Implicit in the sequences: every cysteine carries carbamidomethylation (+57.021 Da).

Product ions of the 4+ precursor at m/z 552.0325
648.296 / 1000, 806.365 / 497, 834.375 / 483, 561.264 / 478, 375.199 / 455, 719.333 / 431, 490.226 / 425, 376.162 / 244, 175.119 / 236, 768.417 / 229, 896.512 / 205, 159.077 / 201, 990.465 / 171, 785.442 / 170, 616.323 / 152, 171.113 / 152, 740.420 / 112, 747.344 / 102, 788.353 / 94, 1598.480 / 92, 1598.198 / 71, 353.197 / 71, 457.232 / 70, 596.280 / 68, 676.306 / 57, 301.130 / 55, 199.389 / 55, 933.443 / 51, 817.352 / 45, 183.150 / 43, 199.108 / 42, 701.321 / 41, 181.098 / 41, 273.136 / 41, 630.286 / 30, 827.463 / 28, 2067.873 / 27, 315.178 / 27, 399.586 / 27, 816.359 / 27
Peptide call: HYRPTIKPTTGFSASADAER
Match confidence: firm, 99%
Alternative assignments: none in contention
Formula: C96H149N29O31
Mass error: +1.6 ppm
Share of listed intensity explained: 71%
Backbone bonds with an ion: 11 of 19
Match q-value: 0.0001
Measured neutral mass: 2204.101 Da
Explained peaks:
648.296 / 1000 [y6], 806.365 / 497 [y8], 834.375 / 483 [?], 561.264 / 478 [y5], 375.199 / 455 [y3], 719.333 / 431 [y7], 490.226 / 425 [y4], 376.162 / 244 [?], 175.119 / 236 [y1], 768.417 / 229 [b6], 896.512 / 205 [b7], 159.077 / 201 [TG internal], 990.465 / 171 [?], 785.442 / 170 [?], 616.323 / 152 [?], 171.113 / 152 [PT-CO internal], 740.420 / 112 [a6], 747.344 / 102 [?], 788.353 / 94 [y8-H2O], 1598.480 / 92 [?], 1598.198 / 71 [?], 353.197 / 71 [?], 457.232 / 70 [b3], 596.280 / 68 [?], 676.306 / 57 [?], 301.130 / 55 [b2], 199.389 / 55 [?], 933.443 / 51 [?], 817.352 / 45 [?], 183.150 / 43 [?], 199.108 / 42 [PT internal], 701.321 / 41 [y7-H2O], 181.098 / 41 [PT-H2O internal], 273.136 / 41 [a2], 630.286 / 30 [y6-H2O], 827.463 / 28 [?], 2067.873 / 27 [?], 315.178 / 27 [?], 399.586 / 27 [?], 816.359 / 27 [?]

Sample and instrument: Material from Schistosoma mansoni was analysed. Sample conditions: material: esophageal fragment; time: adult, 45 days after mouse infection. Proteins were proteolysed with trypsin.